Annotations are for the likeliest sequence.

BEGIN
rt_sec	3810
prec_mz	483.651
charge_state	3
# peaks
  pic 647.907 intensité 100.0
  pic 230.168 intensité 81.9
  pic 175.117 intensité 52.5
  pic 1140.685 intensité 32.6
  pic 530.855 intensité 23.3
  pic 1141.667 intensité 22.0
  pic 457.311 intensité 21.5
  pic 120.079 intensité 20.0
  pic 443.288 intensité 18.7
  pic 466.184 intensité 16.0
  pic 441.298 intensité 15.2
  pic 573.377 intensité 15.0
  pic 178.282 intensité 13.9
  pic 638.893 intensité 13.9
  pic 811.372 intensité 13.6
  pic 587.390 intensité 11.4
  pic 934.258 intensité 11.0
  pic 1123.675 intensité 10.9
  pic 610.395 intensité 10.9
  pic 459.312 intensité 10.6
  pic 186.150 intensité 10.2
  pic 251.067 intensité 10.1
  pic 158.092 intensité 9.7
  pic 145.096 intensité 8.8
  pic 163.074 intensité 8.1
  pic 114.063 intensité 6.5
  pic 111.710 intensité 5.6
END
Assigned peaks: y1 +R at 175.117 | b2 +[TMT6plex]-VN at 443.288 | b4++ +LK[TMT6plex] at 457.311 | b5++ +F at 530.855 | b6++ +L at 587.390 | y1-NH3 at 158.092 | immonium F at 120.079 | intact tag at 230.168
Peptide call: [TMT6plex]-VNLK[TMT6plex]FLTR
Estimated probability: 98%
Theoretical neutral mass: 1447.9281 Da
Matched intensity: 42%
Bonds covered: 5 of 7
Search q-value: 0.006
Source protein: Active regulator of SIRT1 (RPS19BP1, Q86WX3)
Species: Homo sapiens
Residues the ladder does not order: V1-N2, L3-K4

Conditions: The study covers Homo sapiens and Rattus norvegicus. The protease here was Arg-C. Instrument: Orbitrap Fusion Lumos (fragmentation by HCD).